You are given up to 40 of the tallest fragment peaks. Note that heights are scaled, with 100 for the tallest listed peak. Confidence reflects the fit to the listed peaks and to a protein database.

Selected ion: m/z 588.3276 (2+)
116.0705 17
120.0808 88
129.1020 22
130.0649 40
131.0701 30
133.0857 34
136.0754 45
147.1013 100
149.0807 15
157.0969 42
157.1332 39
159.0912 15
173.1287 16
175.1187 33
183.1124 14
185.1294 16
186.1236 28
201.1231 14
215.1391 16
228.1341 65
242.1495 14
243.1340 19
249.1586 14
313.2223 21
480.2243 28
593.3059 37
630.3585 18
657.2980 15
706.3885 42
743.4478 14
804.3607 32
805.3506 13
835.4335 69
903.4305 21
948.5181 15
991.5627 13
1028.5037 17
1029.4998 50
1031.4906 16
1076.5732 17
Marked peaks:
ion	m/z
y1 +R	175.12
y4 +SSM	480.22
y5 +L	593.31
y6 +I	706.39
y7 +E	835.43
y8 +I	948.52
y10 +GA	1076.57
b2 +VG	157.10
b3 +A	228.13
a2	129.10
internal-GAI	242.15
Candidate: VGAIEILSSMR
Posterior probability: 99%
Alternatives: none found
Modified residues: none; Molecular formula: C50H90N14O16S; Monoisotopic mass: 1174.6380 Da; Precursor mass error: +2.3 ppm; Share of listed intensity explained: 33%; Order not fixed by the main ion series: S8-M10

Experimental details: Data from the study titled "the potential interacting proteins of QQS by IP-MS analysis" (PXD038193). Taxonomy: Arabidopsis thaliana. The sample: material: anthers; time: flower stage 12-15; genotype: QQS overexpression (35S:QQS-GFP); extract: anti-GFP immunoprecipitation. Proteins were subjected to digestion with trypsin. Fragment spectra were generated by HCD and measured on LTQ.